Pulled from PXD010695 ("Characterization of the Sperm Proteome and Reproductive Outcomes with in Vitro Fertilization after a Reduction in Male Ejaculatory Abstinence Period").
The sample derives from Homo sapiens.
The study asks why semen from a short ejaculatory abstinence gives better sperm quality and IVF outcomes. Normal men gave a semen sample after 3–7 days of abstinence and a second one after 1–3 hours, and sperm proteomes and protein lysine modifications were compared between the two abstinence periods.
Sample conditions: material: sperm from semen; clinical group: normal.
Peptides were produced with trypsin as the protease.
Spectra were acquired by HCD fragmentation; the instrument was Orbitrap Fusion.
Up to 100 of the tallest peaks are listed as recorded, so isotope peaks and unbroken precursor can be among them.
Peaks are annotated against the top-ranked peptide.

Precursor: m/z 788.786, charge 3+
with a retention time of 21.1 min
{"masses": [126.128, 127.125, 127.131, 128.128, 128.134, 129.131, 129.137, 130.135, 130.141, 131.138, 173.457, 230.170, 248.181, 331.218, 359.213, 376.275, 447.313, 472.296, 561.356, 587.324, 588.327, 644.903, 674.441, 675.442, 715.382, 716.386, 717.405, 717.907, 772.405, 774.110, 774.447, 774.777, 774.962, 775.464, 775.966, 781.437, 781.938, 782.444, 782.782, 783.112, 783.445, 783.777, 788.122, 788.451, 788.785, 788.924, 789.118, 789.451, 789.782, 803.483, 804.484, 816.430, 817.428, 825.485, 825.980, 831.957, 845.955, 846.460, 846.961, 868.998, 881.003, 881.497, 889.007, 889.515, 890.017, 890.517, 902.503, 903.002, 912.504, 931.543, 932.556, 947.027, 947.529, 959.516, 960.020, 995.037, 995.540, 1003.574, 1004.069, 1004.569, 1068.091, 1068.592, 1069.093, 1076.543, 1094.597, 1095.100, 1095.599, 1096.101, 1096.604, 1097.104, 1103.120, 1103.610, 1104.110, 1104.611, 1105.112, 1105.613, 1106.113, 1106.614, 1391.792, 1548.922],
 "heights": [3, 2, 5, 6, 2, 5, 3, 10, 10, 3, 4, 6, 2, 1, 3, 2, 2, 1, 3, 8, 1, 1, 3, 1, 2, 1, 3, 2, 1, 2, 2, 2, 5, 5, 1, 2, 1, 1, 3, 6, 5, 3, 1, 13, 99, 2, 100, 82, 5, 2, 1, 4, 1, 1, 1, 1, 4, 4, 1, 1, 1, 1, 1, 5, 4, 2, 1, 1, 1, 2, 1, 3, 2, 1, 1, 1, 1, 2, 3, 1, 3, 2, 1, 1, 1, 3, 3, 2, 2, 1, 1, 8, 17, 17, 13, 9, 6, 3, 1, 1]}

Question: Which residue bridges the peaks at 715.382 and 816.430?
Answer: With a residue mass of 101.048, threonine (T) matches the gap of 101.048.

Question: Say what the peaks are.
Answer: 126.128: tag reporter, 127.125: tag reporter, 127.131: tag reporter, 128.128: tag reporter, 128.134: tag reporter, 129.131: tag reporter, 129.137: tag reporter, 130.135: tag reporter, 130.141: tag reporter, 131.138: tag reporter, 230.170: whole tag, 331.218: a_1, 359.213: b_1, 376.275: y_1, 447.313: y_2, 472.296: b_2, 561.356: y_3, 587.324: b_3, 588.327: b_3 isotope, 644.903: y_7++, 674.441: y_4, 675.442: y_4 isotope, 715.382: b_4, 716.386: b_4 isotope, 717.405: b_8++, 717.907: b_8++ isotope, 774.962: y_9++, 775.464: y_9++ isotope, 775.966: y_9++ 2nd isotope, 781.437: b_9++, 781.938: b_9++ isotope, 782.444: b_9++ 2nd isotope, 782.782: precursor-H2O+++, 783.112: precursor-NH3+++, 783.445: precursor-NH3+++ isotope, 783.777: precursor-NH3+++ 2nd isotope, 788.785: precursor+++, 789.118: precursor+++ isotope, 789.451: precursor+++ 2nd isotope, 789.782: precursor+++ 3rd isotope, 803.483: y_5, 804.484: y_5 isotope, 816.430: b_5, 817.428: b_5 isotope, 825.485: y_10++, 825.980: y_10++ isotope, 845.955: b_10++, 846.460: b_10++ isotope, 846.961: b_10++ 2nd isotope, 881.003: y_11-NH3++, 881.497: y_11-NH3++ isotope, 889.515: y_11++, 890.017: y_11++ isotope, 890.517: y_11++ 2nd isotope, 902.503: b_11++, 903.002: b_11++ isotope, 931.543: y_6, 947.027: y_12++, 947.529: y_12++ isotope, 959.516: b_12++, 960.020: b_12++ isotope, 995.037: b_13++, 995.540: b_13++ isotope, 1003.574: y_13++, 1004.069: y_13++ isotope, 1004.569: y_13++ 2nd isotope, 1076.543: b_7, 1548.922: y_9

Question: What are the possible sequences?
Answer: (tmt)-EIDQTPYK(tmt)QEINAK(tmt)
Probability: 0.99

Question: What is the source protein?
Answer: Aldehyde oxidase (AOX1, Q06278), residues 958 to 971.

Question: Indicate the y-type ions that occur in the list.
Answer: y1, y2, y3, y4, y5, y6, y7, y9, y10, y11, y12 and y13.